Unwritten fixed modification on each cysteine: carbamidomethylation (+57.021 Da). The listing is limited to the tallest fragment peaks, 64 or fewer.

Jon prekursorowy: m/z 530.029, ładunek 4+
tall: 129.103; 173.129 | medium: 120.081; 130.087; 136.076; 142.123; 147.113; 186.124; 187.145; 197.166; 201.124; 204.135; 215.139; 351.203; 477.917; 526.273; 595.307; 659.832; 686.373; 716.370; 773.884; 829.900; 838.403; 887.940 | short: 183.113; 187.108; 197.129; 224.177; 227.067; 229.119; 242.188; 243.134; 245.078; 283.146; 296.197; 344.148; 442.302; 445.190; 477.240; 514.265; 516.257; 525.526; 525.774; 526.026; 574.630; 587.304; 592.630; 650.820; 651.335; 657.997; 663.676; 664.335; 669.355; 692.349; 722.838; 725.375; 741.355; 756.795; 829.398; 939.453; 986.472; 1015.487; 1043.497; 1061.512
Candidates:
#1 KLTVEDLEKERDFYFGK - very strong, 99%
Calculated monoisotopic mass: 2116.0841 Da
Share of listed intensity explained: 85%
Protein: Microtubule-associated protein RP/EB family member 1 (MAPRE1, Q15691)
Protein positions: 204-220
Organism: Homo sapiens
Assignments:
  129.103 y1-H2O
  173.129 TV-CO internal
  838.403 y13 2+
  120.081 immonium F
  204.135 y2
  201.124 TV internal
  595.307 y9 2+
  351.203 y3
  659.832 y10 2+
  130.087 y1-NH3
  716.370 y11 2+
  887.940 y14 2+
  686.373 b6
  147.113 y1
  215.139 LT internal
  477.917 y11 3+
  136.076 immonium Y
  829.900 y13-NH3 2+
  773.884 y12 2+
  186.124 y2-H2O
  187.145 LT-CO internal
  516.257 y12 3+
  829.398 y13-H2O 2+
  669.355 b6-NH3
  197.129 LT-H2O internal
  525.774 parent-NH3 4+
  526.026 parent-NH3 4+ M+1
  243.134 LE internal
  1061.512 y8
  650.820 y10-H2O 2+
  344.148 VED internal
  514.265 y4
  1043.497 y8-H2O
  183.113 TV-H2O internal
  224.177 b2-H2O
  187.108 y2-NH3
  245.078 ED internal
  663.676 y16 3+
  229.119 VE internal
  442.302 b4
  227.067 ED-H2O internal
  242.188 b2
  525.526 parent-H2O 4+

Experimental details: Sample species: Homo sapiens. These are HCD spectra.